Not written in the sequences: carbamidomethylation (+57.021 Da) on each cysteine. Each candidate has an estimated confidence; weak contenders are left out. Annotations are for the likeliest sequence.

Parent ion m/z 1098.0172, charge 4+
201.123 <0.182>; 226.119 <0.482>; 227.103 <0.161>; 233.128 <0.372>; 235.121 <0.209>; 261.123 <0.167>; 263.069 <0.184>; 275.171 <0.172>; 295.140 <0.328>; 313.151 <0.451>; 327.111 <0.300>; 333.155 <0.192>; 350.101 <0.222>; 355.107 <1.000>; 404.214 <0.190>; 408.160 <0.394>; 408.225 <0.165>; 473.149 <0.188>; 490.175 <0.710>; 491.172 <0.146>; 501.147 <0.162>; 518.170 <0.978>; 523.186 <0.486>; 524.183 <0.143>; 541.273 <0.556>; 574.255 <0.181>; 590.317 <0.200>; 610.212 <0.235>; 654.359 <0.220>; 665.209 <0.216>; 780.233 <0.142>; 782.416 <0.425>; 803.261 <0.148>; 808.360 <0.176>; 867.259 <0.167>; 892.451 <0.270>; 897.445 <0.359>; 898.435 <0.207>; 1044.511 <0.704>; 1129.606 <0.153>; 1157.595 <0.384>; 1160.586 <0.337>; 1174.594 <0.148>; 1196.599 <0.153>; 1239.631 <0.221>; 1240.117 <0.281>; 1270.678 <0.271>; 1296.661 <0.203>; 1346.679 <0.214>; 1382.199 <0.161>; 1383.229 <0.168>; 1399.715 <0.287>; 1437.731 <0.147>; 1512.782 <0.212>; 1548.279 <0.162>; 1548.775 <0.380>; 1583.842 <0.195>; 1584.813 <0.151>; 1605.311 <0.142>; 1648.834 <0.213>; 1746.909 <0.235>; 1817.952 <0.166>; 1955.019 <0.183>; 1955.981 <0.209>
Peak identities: y3 275.171; y4 404.214; y5 541.273; y6 654.359; y7 782.416; y8 897.445; y9 1044.511; y10 1157.595; y11 1270.678; y12 1399.715; y14 1583.842; y15 1746.909; y16 1817.952; y17 1955.019; y20 2+ 1160.586; y22 2+ 1239.631; y24 2+ 1346.679; y25 2+ 1382.199; y28 2+ 1548.775; y29 2+ 1605.311; y30 2+ 1648.834; y32 3+ 1174.594; y2-NH3 201.123; y26-H2O 2+ 1437.731; b3-NH3 355.107; b4-NH3 518.170; internal PQ 226.119; internal PY-CO 233.128; internal PH 235.121; internal PY 261.123; internal SPQ-H2O 295.140; internal SPQ 313.151; internal PHMHA 574.255
Candidates, best first:
1. CNPYMDSPQSIGFQ[Deamidated]ATISAPHMHAYALELLFDQLHEGAK, 55%
2. CNPYMDSPQSIGFQATISAPHMHAYALELLFDQLHEGAK at M+1, 15%
3. CNPYMDSPQ[Deamidated]SIGFQATISAPHMHAYALELLFDQLHEGAK, 10%
4. CN[Deamidated]PYMDSPQSIGFQATISAPHMHAYALELLFDQLHEGAK, 10%
Species: Homo sapiens

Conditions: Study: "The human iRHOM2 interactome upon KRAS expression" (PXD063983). organism=Homo sapiens. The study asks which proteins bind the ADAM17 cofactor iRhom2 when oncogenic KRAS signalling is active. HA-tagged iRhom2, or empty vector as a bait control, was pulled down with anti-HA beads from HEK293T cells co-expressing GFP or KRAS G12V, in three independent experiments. Sample conditions: material: cells (anti-HA immunoprecipitate); genotype: HA-iRhom2 wild type; treatment: KRAS G12V expression; medium: DMEM high glucose with 10% FBS; extract: anti-HA pull-down, on-bead tryptic digest. For digestion, trypsin was used. These are HCD spectra acquired on Q Exactive.